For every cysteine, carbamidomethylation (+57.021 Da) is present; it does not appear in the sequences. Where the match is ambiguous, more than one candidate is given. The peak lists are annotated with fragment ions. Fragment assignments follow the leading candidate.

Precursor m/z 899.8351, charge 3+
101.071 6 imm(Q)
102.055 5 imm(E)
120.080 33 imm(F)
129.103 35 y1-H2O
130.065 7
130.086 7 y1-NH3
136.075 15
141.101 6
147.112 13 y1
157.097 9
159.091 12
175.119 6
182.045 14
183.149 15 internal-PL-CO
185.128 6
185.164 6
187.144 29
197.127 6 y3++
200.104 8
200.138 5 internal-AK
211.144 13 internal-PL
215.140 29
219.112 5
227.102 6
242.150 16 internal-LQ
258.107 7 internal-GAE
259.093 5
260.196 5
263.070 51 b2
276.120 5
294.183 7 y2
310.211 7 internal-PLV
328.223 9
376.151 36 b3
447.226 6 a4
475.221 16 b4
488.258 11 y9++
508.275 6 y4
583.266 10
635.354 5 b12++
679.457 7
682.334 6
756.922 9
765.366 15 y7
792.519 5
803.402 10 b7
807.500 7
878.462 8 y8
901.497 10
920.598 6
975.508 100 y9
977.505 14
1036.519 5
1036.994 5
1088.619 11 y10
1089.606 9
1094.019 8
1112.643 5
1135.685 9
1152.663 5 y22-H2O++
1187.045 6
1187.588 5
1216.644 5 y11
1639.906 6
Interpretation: DM(ox)IVTNLGAKPLVLQIPIGAEDVFK
Probability: 99%
Other candidates: n/a
Mods: oxidation on M2 | Calculated monoisotopic mass: 2696.4823 Da | Explained intensity: 60% | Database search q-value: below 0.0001 | Observed mass: 2696.483 Da

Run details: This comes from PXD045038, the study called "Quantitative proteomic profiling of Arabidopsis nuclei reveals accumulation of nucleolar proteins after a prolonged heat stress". Taxonomy: Arabidopsis thaliana. Proteins were cut into peptides with trypsin. The spectra were recorded on Q Exactive Plus.